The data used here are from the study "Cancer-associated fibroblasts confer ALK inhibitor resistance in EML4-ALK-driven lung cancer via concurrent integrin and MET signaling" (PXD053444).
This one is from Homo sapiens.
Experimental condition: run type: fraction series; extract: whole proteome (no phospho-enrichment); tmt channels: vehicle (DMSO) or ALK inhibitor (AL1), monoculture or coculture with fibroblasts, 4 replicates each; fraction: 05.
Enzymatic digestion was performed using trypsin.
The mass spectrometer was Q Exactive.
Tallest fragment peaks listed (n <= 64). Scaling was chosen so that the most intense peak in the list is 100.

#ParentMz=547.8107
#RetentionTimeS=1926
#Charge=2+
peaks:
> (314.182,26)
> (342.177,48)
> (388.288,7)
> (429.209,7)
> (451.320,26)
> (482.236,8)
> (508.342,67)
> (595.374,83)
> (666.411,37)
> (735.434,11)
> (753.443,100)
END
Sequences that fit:
1. (+42.01)-WLGTSGK(+304.21)	99%
Theoretical neutral mass: 1093.6092 Da
Mass error: -2.2 ppm
Matched intensity: 88%
Cleavages seen: 4 of 6
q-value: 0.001
Taxon: Homo sapiens
Peaks accounted for:
- y1, 451.320
- y2, 508.342
- y3, 595.374
- y5, 753.443
- b2, 342.177
- y5-18, 735.434
- b4-18, 482.236
- a2, 314.182